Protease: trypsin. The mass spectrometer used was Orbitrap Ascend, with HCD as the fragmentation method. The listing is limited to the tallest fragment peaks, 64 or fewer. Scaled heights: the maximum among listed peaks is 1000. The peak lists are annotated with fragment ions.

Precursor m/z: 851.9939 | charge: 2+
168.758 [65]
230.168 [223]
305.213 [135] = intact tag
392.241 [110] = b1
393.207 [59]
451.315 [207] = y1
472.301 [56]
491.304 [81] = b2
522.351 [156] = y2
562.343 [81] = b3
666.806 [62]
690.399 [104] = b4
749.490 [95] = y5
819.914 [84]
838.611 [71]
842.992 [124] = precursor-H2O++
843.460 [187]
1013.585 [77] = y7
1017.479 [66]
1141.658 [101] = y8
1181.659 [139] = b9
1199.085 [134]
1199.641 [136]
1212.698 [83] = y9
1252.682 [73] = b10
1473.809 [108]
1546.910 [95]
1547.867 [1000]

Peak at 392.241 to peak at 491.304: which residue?
A difference of 99.063 is observed; it matches valine (V), residue mass 99.068.

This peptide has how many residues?
11 residues.

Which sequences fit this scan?
[+304.2071]-SVAQYTGGIAK[+304.2071]
Posterior probability: 0.99

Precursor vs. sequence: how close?
The error is -10.5 ppm relative to the theoretical m/z of 852.0028.

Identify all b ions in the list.
b1, b2, b3, b4, b9 and b10.